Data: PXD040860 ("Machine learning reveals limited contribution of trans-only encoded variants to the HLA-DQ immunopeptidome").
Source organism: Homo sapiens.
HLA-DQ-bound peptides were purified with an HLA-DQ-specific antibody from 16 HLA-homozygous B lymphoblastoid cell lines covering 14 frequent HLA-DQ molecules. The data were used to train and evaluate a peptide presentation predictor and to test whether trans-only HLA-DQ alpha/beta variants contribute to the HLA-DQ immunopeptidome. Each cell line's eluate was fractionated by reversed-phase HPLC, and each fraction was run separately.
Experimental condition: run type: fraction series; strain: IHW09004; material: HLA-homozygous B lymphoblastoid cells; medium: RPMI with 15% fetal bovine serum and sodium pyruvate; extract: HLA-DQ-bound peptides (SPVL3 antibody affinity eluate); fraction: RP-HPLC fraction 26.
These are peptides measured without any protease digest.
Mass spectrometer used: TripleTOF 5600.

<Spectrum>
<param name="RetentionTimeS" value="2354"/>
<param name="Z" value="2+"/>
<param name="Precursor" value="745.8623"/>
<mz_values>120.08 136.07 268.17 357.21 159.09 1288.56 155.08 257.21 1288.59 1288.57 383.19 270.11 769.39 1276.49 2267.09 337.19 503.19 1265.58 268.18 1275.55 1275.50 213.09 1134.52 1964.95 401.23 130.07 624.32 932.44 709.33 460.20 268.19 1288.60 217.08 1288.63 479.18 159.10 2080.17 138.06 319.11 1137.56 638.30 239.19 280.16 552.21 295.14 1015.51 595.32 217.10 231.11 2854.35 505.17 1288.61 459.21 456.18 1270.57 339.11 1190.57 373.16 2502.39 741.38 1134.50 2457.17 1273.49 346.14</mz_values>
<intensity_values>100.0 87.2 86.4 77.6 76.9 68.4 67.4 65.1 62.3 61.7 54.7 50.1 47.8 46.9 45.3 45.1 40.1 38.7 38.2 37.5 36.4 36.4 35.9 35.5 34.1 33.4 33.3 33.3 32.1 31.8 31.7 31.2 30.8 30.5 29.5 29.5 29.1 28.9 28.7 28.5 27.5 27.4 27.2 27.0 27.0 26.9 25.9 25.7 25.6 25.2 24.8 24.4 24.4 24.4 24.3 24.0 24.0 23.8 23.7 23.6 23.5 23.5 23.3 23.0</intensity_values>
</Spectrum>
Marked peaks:
y4	357.21
b4	383.19
b7 +LSW	769.39
b8 +Y	932.44
b10 +SD	1134.52
b12 +PG	1288.59
b12-H2O	1270.57
int. GPL	268.17
int. DGP	270.11
int. WYSD	552.21
imm(Y)	136.07
imm(W)	159.09
Peptide candidates:
  IDGPLSWYSDPGLA 0.90
Precursor error: +0.8 ppm | Share of listed intensity explained: 27% | Bond coverage: 5 of 13 | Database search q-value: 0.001 | Taxon: Homo sapiens | Neutral mass: 1489.710 Da | Order not shown by the fragments: I1-P4, L5-W7, S9-D10, P11-G12, L13-A14